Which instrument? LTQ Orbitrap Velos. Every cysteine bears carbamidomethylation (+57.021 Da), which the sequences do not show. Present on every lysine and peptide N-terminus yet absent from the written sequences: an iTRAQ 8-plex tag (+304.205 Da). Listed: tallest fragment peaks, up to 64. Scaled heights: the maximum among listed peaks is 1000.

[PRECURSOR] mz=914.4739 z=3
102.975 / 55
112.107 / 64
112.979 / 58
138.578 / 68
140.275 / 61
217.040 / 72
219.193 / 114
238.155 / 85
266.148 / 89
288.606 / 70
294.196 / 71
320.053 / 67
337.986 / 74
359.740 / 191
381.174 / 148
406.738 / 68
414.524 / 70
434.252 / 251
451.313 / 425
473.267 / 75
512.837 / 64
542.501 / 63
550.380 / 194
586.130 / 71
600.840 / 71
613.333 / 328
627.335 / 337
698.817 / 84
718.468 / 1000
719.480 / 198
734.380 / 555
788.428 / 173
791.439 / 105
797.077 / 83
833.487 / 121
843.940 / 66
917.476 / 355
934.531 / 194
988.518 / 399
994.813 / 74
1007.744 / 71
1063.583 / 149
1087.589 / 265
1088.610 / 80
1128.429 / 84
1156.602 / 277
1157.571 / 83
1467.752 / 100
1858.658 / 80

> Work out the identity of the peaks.
y4+ (718.468) | y1+ (451.313) | b7+ (988.518) | b6+ (917.476) | b9-H3PO4+ (1156.602) | b8+ (1087.589) | b1+ (434.252) | y4+ isotope (719.480) | y6+ (934.531) | y2+ (550.380) | y4++ (359.740) | b5+ (788.428) | y7+ (1063.583) | y5+ (833.487) | b12-H3PO4+ (1467.752) | b8+ isotope (1088.610) | b2-H2O+ (473.267)

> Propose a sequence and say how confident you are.
EGPTVEAVS[+79.9663]PVDLETDPAVK
Confidence in the match: 99%

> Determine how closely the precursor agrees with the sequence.
m/z calculated: 914.4751. Resulting error: -1.3 ppm.

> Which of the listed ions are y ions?
y1, y2, y4, y5, y6 and y7.

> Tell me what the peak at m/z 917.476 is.
That peak, m/z 917.476, is b6+: the first 6 residues (EGPTVE), charge 1+.